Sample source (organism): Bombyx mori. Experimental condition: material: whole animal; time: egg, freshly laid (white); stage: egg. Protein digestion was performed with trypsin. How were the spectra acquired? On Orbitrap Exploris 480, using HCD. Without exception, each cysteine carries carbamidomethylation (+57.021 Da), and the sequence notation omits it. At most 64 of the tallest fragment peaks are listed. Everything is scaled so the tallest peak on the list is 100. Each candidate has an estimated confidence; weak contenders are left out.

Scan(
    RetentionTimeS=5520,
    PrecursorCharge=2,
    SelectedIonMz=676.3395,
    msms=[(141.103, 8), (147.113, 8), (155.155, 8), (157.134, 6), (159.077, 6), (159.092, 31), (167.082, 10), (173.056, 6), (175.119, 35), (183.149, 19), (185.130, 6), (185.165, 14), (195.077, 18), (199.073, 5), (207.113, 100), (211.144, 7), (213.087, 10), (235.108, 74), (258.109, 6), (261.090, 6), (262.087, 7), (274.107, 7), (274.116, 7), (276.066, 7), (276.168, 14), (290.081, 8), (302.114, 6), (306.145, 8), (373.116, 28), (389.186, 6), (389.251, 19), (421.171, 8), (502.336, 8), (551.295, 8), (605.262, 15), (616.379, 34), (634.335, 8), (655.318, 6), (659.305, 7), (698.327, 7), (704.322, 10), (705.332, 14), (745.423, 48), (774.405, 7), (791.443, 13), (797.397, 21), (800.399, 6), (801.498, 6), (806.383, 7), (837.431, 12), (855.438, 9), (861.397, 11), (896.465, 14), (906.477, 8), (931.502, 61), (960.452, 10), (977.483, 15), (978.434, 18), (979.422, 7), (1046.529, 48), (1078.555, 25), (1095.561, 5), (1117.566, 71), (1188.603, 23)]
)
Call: YAADWENIITR (confidence 99%)
Modified residues: none; Molecular formula: C61H90N16O19; Mass error: +5.6 ppm; Explained intensity: 55%; Taxon: Bombyx mori; Measured neutral mass: 1350.664 Da; Residues the ladder does not order: none
Annotated peaks: 175.119 = y1 | 276.168 = y2 | 389.251 = y3 | 502.336 = y4 | 616.379 = y5 | 745.423 = y6 | 931.502 = y7 | 1046.529 = y8 | 1117.566 = y9 | 1188.603 = y10 | 235.108 = b2 | 306.145 = b3 | 421.171 = b4 | 207.113 = a2 | 258.109 = internal-AAD | 302.114 = internal-DW | 159.092 = Imm-W
Another precursor seems to contribute: IVSM(+15.99)HALSPIVYM(+15.99)NYVR (3+), giving 551.295 = y4 | 698.327 = y5 | 855.438 = b8 | 861.397 = y6